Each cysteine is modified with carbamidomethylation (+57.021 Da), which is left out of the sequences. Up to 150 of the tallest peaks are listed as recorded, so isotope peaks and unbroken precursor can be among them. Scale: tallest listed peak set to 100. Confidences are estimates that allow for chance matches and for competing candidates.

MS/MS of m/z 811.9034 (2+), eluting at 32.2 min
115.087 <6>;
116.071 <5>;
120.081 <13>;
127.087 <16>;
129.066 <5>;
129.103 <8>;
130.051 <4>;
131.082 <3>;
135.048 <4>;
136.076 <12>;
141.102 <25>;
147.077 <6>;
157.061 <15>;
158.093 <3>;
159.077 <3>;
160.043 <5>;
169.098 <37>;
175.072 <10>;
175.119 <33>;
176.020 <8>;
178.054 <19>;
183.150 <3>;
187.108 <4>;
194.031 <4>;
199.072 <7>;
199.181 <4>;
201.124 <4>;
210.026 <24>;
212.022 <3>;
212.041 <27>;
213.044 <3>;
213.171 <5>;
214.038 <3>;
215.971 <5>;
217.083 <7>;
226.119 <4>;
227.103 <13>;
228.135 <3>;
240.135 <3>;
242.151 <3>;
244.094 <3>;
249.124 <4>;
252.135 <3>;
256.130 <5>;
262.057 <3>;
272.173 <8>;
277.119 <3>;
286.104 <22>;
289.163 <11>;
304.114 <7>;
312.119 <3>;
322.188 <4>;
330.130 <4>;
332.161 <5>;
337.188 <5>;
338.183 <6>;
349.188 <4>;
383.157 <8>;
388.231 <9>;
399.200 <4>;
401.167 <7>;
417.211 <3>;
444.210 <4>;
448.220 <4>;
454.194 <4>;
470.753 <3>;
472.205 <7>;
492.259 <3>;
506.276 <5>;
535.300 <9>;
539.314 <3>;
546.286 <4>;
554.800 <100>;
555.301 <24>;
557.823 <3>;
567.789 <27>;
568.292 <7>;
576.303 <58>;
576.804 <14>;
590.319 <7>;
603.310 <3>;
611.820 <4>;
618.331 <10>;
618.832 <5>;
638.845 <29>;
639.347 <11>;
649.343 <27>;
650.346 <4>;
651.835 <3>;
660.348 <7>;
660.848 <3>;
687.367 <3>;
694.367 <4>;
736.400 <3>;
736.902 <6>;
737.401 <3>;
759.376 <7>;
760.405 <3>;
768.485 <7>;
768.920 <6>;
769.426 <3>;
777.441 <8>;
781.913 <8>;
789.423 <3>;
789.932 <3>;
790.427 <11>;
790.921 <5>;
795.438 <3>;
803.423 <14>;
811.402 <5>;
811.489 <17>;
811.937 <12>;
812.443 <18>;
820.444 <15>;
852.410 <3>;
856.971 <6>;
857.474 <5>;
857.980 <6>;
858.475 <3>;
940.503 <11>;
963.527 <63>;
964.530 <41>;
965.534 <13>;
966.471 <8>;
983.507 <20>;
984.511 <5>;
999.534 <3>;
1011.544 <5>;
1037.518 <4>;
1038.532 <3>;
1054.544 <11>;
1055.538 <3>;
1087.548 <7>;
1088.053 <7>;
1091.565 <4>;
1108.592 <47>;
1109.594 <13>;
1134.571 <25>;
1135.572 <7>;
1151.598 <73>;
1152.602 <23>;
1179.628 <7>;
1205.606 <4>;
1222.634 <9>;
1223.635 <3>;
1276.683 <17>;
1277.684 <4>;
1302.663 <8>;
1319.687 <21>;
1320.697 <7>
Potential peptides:
#1 SSEPAPAYK(+43.01)NFVNR (90%)
Formula: C71H107N21O23
Mass error: +4.5 ppm
Intensity explained: 45%
Bond coverage: 12 of 13
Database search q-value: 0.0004
Protein match: Glycine-zipper-containing OmpA-like membrane domain-containing protein (NITINOP_0180, A0A0S4KS44)
Protein's organism: Candidatus Nitrospira
Fragment assignments: imm F 120.08 | imm Y 136.08 | internal PA-CO 141.10 | a2 147.08 | b2-H2O 157.06 | y1-NH3 158.09 | internal PA 169.10 | b2 175.07 | y1 175.12 | internal SE-H2O 199.07 | internal SE 217.08 | internal EP 227.10 | internal APA 240.14 | b3-H2O 286.10 | y2 289.16 | b3 304.11 | internal PAY 332.16 | internal PAPA 337.19 | b4-H2O 383.16 | y3 388.23 | b4 401.17 | a5 444.21 | b5-H2O 454.19 | b5 472.21 | y7++ 492.26 | y4 535.30 | y9-NH3++ 567.79 | y9-NH3++ iso1 568.29 | y9++ 576.30 | y9++ iso1 576.80 | y10-NH3++ 603.31 | y10++ 611.82 | y5 649.34 | y5 iso1 650.35 | y11-NH3++ 651.84 | y11++ 660.35 | y11++ iso1 660.85 | y13-H2O++ 759.38 | y6-NH3 803.42 | y6 820.44 | y7 983.51 | y7 iso1 984.51 | y8-NH3 1037.52 | y8 1054.54 | y8 iso1 1055.54 | y9-NH3 1134.57 | y9-NH3 iso1 1135.57 | y9 1151.60 | y9 iso1 1152.60 | y10-NH3 1205.61 | y10 1222.63 | y10 iso1 1223.64 | y11-NH3 1302.66 | y11 1319.69 | y11 iso1 1320.70

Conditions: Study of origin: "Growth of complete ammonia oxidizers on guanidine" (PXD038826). The origin of the sample is Candidatus Nitrospira inopinata. The peptides result from digestion with trypsin. The peptide ions were fragmented by HCD; the mass spectrometer was Q Exactive HF.